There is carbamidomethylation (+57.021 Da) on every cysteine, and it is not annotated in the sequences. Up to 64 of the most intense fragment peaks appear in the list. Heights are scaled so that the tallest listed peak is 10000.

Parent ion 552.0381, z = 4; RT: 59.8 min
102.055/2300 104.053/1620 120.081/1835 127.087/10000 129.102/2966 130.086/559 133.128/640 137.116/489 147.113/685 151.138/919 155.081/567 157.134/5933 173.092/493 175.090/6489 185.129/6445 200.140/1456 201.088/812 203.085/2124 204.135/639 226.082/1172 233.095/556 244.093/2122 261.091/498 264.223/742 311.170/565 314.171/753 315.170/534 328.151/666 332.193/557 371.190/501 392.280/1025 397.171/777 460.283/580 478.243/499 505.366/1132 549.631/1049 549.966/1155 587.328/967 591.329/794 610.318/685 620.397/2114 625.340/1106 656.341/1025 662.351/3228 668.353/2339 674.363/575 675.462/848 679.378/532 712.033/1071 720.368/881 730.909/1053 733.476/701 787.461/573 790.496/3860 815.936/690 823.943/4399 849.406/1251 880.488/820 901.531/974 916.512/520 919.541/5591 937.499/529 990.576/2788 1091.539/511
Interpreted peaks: 147.113 = y1 +K; 204.135 = y2 +G; 332.193 = y3 +Q; 460.283 = y4 +K; 591.329 = y5 +M; 720.368 = y6 +E; 849.406 = y7 +E; 1091.539 = y9 +EI; 610.318 = y10++ +K; 674.363 = y11++ +K; 730.909 = y12++ +L; 823.943 = y14++ +GE; 549.631 = y14+++; 880.488 = y15++ +I; 587.328 = y15+++; 937.499 = y16++ +N; 625.340 = y16+++; 668.353 = y17+++ +E; 712.033 = y18+++ +M; 203.085 = b2 +AM; 129.102 = y1-H2O; 130.086 = y1-NH3; 315.170 = y3-NH3; 175.090 = a2; 102.055 = Imm-E; 104.053 = Imm-M; 549.966 = y14+++ iso1
Peptide call: AMENIGELKKEIEEMKQGK
Estimated confidence: 99%
Modified residues: none
Calculated monoisotopic mass: 2204.1181 Da
Explained intensity: 37%
Bond coverage: 16 of 18
Source protein: Probable ATP-dependent RNA helicase DDX46 (DDX46, Q7L014)
Protein's organism: Homo sapiens
Measured neutral mass: 2204.123 Da
Residues whose order the peaks leave open: G6-E7, E11-I12

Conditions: The specimen is from Homo sapiens. The sample: extract: whole proteome; method: triplex SILAC (light/medium/heavy), basic reversed-phase fractionation, Q Exactive; silac mix: light DMSO, medium lenalidomide 1 uM, heavy lenalidomide 10 uM; fraction: 06. The protein sample was treated with trypsin for digestion. How were the ions fragmented? By HCD.